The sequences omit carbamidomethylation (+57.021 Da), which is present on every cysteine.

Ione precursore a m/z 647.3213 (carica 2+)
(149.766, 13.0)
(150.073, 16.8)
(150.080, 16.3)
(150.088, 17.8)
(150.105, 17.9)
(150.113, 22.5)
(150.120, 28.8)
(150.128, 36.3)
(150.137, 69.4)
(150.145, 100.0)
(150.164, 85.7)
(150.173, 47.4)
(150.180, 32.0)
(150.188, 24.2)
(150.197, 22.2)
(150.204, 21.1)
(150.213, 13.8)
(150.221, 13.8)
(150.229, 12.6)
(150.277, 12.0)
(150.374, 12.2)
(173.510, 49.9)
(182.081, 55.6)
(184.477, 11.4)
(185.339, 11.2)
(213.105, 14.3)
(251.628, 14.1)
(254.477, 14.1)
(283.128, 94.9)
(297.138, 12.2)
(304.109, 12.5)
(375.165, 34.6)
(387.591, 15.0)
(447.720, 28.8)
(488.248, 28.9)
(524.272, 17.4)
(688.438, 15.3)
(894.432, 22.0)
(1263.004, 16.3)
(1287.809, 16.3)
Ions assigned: y1 +Y at 182.08, y2 +T at 283.13, b3 +NPY at 375.17, b4 +L at 488.25, b8-H2O at 894.43, int. PPETV at 524.27
Candidate: NPYLPPETVTY, medium
Observed mass: 1292.628 Da

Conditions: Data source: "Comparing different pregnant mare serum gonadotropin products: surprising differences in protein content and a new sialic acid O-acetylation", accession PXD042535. The analysed material came from Equus caballus. 50 µg of each product digested by modified FASP (3K MWCO filter, DTT reduction, iodoacetamide alkylation) with trypsin or GluC for 16 h, C18 ZipTip desalting; LC-MS/MS on Q Exactive. Experimental condition: material: pregnant mare serum gonadotropin product; product: company C. Proteins were cut into peptides with trypsin. Mass spectrometer: Q Exactive.